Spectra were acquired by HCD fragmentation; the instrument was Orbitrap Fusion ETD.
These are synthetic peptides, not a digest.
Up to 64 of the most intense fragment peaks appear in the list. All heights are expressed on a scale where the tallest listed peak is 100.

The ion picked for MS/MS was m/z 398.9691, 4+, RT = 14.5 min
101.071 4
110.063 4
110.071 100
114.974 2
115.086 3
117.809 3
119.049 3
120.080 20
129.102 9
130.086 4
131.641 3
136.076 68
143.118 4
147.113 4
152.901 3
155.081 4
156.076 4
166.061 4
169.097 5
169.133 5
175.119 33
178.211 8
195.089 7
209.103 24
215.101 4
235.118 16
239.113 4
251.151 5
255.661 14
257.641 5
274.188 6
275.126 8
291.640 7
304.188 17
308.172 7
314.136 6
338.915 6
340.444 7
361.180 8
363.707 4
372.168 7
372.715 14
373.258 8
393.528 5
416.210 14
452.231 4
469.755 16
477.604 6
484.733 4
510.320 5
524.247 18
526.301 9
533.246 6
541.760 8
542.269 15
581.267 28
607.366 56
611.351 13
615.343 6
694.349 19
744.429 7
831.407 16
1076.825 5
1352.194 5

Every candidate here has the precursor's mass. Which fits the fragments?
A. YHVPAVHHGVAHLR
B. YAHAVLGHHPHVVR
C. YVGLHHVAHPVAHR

YAHAVLGHHPHVVR, option B. b and y ions with a match: 1 for A, 14 for B and 1 for C.

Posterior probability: 99%
Ions assigned: imm H at 110.071, imm Y at 136.076, y(5) at 607.366, y(1) at 175.119, AH internal at 209.103, y(5)++ at 304.188, y(8)++ at 469.755, HP internal at 235.118, b(5) at 542.269, y(6)++ at 372.715, b(8)-H2O++ at 416.210, y(4)++ at 255.661, y(11)++ at 611.351, y(9)++ at 526.301, y(3) at 373.258, HH internal at 275.126, HAV internal at 308.172, y(6) at 744.429, b(3) at 372.168, y(12)++++ at 340.444, GH internal at 195.089, y(2) at 274.188, y(4) at 510.320